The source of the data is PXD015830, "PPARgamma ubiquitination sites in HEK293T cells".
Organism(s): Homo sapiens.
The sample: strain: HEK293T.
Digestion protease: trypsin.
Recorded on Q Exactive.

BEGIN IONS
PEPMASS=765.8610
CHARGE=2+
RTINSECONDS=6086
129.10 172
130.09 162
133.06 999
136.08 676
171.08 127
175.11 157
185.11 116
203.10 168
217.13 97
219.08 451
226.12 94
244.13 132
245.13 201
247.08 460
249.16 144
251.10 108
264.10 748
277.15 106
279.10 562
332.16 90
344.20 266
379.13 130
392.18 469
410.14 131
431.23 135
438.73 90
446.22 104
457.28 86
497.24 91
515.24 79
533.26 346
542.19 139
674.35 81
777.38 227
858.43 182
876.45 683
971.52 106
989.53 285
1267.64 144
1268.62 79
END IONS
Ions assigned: 133.06 (y1); 264.10 (y2); 379.13 (y3); 542.19 (y4); 203.10 (b2); 446.22 (b4); 533.26 (b5); 777.38 (b7); 876.45 (b8); 438.73 (b8++); 989.53 (b9); 515.24 (b5-H2O); 858.43 (b8-H2O); 971.52 (b9-H2O); 175.11 (a2); 217.13 (internal PF-CO); 244.13 (internal DK); 245.13 (internal PF); 249.16 (internal IY-CO); 251.10 (internal YD-CO); 277.15 (internal IY); 279.10 (internal YD); 332.16 (internal SPF); 344.20 (internal PFV); 410.14 (internal YDM); 431.23 (internal SPFV); 457.28 (internal PFVI); 136.08 (immonium Y)
Best hit: TTDKSPFVIYDMN (0.99)
Calculated mass: 1529.7072 Da
Precursor mass error: +0.2 ppm
Share of listed intensity explained: 75%
Neutral mass: 1529.707 Da
Termini: one end was not made by the enzyme
Stretches of unproven order: D3-K4, P6-F7